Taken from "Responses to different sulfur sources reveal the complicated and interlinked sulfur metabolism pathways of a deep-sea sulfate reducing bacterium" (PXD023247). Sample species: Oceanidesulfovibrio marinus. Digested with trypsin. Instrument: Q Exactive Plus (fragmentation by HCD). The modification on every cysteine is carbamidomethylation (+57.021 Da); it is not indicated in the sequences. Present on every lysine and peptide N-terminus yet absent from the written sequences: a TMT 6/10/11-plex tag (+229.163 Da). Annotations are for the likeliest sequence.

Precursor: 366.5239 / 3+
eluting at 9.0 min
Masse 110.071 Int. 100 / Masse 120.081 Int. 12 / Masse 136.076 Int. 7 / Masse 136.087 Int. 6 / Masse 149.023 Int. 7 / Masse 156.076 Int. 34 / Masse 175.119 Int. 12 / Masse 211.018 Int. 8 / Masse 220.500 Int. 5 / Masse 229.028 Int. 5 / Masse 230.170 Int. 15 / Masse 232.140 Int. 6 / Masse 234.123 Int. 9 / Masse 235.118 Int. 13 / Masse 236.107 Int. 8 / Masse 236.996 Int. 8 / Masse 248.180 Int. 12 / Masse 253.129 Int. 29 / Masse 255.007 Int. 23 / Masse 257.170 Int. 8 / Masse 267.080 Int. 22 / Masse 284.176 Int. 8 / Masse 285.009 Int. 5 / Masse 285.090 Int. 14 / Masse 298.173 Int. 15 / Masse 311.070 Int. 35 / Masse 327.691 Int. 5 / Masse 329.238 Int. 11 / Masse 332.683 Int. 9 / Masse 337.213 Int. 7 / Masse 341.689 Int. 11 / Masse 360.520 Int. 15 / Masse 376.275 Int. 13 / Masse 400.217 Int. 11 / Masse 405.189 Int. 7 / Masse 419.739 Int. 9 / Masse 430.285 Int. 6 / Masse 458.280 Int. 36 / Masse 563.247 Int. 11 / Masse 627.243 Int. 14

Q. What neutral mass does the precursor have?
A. The m/z less the proton mass (1.00728), all multiplied by 3, is 1096.550 Da.

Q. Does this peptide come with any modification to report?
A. No, none to report.

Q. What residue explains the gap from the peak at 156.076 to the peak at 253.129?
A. gap=97.053; residue=proline (P); residue mass=97.053

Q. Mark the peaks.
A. y1 +H 156.076, y2 +P 253.129, b1 +V 329.238, b2 +E 458.280, b3(2+) +H 298.173, b4(2+) +S 341.689, y2-H2O 235.118, b4-H2O(2+) 332.683, a2 430.285, precursor-H2O(3+) 360.520, imm. H 110.071, imm. Y 136.076, whole tag 230.170

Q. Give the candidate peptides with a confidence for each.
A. VEHSYPH
Confidence in the match: near certain, 99%

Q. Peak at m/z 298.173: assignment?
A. The peak at m/z 298.173 is the ion b3(2+), which here means the first 3 residues (VEH), charge 2+.